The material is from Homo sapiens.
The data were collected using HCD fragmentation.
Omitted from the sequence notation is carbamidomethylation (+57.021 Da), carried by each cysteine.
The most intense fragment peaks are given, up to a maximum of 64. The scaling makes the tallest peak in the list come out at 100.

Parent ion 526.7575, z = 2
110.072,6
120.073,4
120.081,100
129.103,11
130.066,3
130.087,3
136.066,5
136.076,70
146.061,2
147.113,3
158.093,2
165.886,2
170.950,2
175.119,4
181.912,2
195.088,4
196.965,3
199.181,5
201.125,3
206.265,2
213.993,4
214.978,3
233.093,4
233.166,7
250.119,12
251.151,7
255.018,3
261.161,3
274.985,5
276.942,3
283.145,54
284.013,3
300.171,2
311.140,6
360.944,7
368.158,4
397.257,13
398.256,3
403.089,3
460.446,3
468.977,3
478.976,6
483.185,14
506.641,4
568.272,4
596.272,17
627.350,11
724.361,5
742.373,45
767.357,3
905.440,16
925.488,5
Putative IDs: {"FYDTEHLK": "confident"}
Mods: none
Molecular formula: C49H69N11O15
Explained intensity: 71%
Bonds covered: 5 of 7
Protein match: WD repeat-containing protein 44 (WDR44, Q5JSH3)
Order not shown by the fragments: T4-E5, H6-L7
Fragment annotation: 120.081 is imm. F | 136.076 is imm. Y | 283.145 is a2 | 742.373 is y6 | 905.440 is y7 | 483.185 is internal DTEH | 397.257 is y3 | 129.103 is y1-H2O | 627.350 is y5 | 251.151 is internal HL | 110.072 is imm. H | 311.140 is b2 | 724.361 is y6-H2O | 368.158 is internal TEH | 147.113 is y1 | 130.087 is y1-NH3